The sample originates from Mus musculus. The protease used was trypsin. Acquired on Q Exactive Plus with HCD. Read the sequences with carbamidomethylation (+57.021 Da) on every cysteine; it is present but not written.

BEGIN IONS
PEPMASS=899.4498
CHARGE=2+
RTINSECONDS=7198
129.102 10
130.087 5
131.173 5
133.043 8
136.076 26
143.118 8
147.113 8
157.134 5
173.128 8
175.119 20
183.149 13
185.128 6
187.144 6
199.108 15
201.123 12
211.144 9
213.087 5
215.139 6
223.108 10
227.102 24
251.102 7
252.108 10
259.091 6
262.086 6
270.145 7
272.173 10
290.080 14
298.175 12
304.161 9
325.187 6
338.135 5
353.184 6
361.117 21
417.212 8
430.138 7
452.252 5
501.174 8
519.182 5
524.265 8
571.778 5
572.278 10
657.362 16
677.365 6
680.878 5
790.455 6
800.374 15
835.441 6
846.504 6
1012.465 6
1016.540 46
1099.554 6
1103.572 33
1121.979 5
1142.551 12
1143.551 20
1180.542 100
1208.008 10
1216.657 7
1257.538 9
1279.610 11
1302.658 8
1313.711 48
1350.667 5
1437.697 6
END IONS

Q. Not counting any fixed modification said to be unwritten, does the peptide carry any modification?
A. No modification to report.

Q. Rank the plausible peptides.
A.
#1 EEPEPLSPELEYIPR 99%

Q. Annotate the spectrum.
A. 1313.711 = y11+, 1016.540 = y8+, 1103.572 = y9+, 136.076 = Y immonium, 175.119 = y1+, 657.362 = y11++, 298.175 = int. PLS, 272.173 = y2+, 1216.657 = y10+, 259.091 = b2+, 790.455 = y6+, 677.365 = y5+, 338.135 = b3-H2O+